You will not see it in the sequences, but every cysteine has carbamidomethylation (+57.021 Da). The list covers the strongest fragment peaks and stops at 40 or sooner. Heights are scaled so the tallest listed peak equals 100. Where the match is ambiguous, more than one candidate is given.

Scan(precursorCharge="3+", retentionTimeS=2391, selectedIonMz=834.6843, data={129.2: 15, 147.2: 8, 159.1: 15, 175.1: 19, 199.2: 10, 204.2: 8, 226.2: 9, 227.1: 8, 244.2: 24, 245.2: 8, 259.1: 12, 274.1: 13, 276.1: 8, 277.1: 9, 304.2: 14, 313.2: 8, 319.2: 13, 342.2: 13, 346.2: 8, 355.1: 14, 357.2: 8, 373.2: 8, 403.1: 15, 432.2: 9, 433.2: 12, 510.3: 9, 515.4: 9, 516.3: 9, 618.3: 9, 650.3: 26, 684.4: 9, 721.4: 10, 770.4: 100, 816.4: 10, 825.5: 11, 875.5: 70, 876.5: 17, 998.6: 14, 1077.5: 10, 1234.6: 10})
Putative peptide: N[Deamidated]GMEDAGDTEEFQSDPKPSQYR [65%]; or NGMEDAGDTEEFQSDPKPSQYR selected as M+1 [15%]; or something unlisted [20%]
Deamidation and a 13C precursor both add about 1 Da.
Matched peaks, assuming the first: y1 (175.1) | y4 2+ (277.1) | y5 (650.3) | y7 (875.5) | y9 (1077.5) | b3 (304.2) | b4 (433.2) | a3 (276.1) | y7 isotope (876.5)

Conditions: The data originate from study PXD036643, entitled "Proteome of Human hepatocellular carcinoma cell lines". Sample species: Homo sapiens. Recorded for this sample: run type: fraction series; strain: HCCLM3; material: cultured cells; health: hepatocellular carcinoma; medium: DMEM with 10% fetal bovine serum; extract: whole-cell lysate tryptic peptides, high-pH reversed-phase fractionated; fraction: 1. Proteins were digested with trypsin. Instrument: Q Exactive HF (fragmentation by HCD). The fragment scans are low resolution (about ±0.5 m/z).